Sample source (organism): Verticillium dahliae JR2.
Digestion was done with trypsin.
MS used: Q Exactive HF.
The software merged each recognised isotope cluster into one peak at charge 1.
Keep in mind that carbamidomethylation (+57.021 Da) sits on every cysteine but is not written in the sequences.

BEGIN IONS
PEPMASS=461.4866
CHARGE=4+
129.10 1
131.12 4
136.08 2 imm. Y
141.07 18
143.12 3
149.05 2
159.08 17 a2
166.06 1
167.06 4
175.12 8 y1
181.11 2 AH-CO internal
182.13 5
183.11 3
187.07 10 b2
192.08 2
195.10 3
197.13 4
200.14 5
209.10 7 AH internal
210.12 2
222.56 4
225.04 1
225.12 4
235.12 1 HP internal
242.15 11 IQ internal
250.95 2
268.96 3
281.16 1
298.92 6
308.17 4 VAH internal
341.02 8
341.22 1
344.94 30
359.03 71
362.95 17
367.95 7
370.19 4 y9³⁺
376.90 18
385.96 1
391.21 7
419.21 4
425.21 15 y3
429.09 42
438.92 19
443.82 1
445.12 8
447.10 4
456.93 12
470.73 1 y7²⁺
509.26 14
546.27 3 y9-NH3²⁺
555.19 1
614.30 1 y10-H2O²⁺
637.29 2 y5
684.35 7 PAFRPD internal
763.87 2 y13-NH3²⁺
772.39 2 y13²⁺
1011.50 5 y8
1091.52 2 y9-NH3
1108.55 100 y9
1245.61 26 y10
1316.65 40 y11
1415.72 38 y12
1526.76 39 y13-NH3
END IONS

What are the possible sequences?
* GEIQVAHPAFRPDSYR - 99%

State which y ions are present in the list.
y1, y3, y5, y7, y8, y9, y10, y11, y12 and y13.

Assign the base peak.
Peak at m/z 1108.55, assigned y9: the last 9 residues (PAFRPDSYR), charge 1+.

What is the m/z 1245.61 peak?
m/z 1245.61 is identified as y10, representing the last 10 residues (HPAFRPDSYR), charge 1+.